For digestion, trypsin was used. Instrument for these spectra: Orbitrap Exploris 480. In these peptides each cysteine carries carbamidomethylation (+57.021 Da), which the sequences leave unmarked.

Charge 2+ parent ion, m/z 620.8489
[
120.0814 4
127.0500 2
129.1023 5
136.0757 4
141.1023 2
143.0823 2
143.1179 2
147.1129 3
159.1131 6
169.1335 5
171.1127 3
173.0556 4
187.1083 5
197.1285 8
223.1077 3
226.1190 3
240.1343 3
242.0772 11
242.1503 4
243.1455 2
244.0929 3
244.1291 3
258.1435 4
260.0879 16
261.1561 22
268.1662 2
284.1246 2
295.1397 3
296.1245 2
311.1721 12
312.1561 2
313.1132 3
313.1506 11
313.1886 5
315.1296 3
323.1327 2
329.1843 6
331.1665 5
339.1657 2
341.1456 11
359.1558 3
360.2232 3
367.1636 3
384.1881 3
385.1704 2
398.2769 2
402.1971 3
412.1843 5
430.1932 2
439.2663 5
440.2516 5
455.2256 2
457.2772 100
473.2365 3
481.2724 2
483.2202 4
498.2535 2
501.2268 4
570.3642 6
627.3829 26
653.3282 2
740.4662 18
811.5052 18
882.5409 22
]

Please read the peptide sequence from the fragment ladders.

The precursor at m/z 620.8489, charge 2+, has a neutral mass of 1239.683 Da.

Here is the y series, read from the C-terminus and starting from water plus a proton (19.018):
y1 147.1129: +128.0951 = K
y2 261.1561: +114.0432 = N
y3 360.2232: +99.0671 = V
y4 457.2772: +97.0540 = P
y5 570.3642: +113.0870 = L/I
y6 627.3829: +57.0187 = G
y7 740.4662: +113.0833 = L/I
y8 811.5052: +71.0390 = A
y9 882.5409: +71.0357 = A
From the end of the y ladder to the whole peptide (MH+): 358.15 = unidentified residues

Reading the b ions from the N-terminus, with a proton (1.007) as the start:
b2 173.0556: +172.0483 = a gap, perhaps D + G
b3 260.0879: +87.0323 = S
b4 359.1558: +99.0679 = V
b5 430.1932: +71.0374 = A
b6 501.2268: +71.0336 = A

Partial sequence: [172.0483]SVAALGLPVNK. L is written for L/I.

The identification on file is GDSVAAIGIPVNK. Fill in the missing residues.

GD weighs 172.048, for the gap of 172.0483.
The peptide's calculated mass is 1239.682 Da.

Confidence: high, 99%
Fragment ions: {"y1": 147.1129, "y2": 261.1561, "y3": 360.2232, "y4": 457.2772, "y5": 570.3642, "y6": 627.3829, "y7": 740.4662, "y8": 811.5052, "y9": 882.5409, "b2": 173.0556, "b3": 260.0879, "b4": 359.1558, "b5": 430.1932, "b6": 501.2268, "y1-H2O": 129.1023, "y2-H2O": 243.1455, "y2-NH3": 244.1291, "y4-H2O": 439.2663, "y4-NH3": 440.2516, "b3-H2O": 242.0772, "b4-H2O": 341.1456, "b5-H2O": 412.1843, "b6-H2O": 483.2202, "b8-H2O": 653.3282, "a5": 402.1971, "a6": 473.2365, "int(AA)": 143.0823, "int(VA-CO)": 143.1179, "int(SV-CO)": 159.1131, "int(PV-CO)": 169.1335, "int(VA)": 171.1127, "int(SV)": 187.1083, "int(PV)": 197.1285, "int(SVA-H2O)": 240.1343, "int(VAA)": 242.1503, "int(SVA)": 258.1435, "int(GIP)": 268.1662, "int(PVN)": 311.1721, "int(AAIG)": 313.1886, "int(SVAA)": 329.1843}